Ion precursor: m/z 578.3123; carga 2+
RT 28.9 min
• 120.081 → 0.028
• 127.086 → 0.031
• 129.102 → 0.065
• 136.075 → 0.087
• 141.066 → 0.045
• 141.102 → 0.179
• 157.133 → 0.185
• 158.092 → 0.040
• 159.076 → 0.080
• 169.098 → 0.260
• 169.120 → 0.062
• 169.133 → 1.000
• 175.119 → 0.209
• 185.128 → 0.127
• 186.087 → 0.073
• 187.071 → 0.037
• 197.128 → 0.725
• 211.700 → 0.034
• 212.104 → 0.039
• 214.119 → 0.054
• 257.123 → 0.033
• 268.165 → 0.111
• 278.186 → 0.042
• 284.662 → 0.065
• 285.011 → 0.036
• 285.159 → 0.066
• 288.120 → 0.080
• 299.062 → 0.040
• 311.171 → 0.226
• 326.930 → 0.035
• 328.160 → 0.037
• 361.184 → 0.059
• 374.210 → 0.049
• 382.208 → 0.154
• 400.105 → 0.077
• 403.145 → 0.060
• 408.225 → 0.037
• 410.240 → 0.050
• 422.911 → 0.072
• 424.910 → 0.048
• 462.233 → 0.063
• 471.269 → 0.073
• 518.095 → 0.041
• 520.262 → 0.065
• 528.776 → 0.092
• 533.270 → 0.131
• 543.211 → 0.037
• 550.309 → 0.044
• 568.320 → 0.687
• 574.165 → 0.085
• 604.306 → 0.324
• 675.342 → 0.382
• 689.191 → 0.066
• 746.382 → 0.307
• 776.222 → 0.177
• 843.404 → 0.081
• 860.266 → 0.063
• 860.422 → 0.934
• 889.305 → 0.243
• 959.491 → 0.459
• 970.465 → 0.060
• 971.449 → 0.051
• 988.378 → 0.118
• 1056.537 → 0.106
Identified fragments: [(141.066, "TG-H2O internal"), (158.092, "y1-NH3"), (159.076, "TG internal"), (169.133, "a2"), (175.119, "y1"), (186.087, "NA internal"), (187.071, "GE internal"), (197.128, "b2"), (214.119, "VN internal"), (257.123, "NAA internal"), (278.186, "b3-H2O"), (288.120, "TGE internal"), (311.171, "PVN internal"), (328.160, "NAAA internal"), (361.184, "y3"), (382.208, "PVNA internal"), (410.240, "b4"), (462.233, "y4"), (520.262, "y11-NH3(2+)"), (528.776, "y11(2+)"), (533.270, "y5"), (604.306, "y6"), (675.342, "y7"), (746.382, "y8"), (843.404, "y9-NH3"), (860.422, "y9"), (959.491, "y10"), (1056.537, "y11")]
Sequence: VPVNAAAATGER - near certain, 99%
Modifications: none | Monoisotopic mass: 1154.6044 Da | Mass error: +4.9 ppm | Matched intensity: 62% | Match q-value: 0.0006

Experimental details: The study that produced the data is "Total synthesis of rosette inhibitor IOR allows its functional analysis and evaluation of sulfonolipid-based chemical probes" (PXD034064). Protease: trypsin.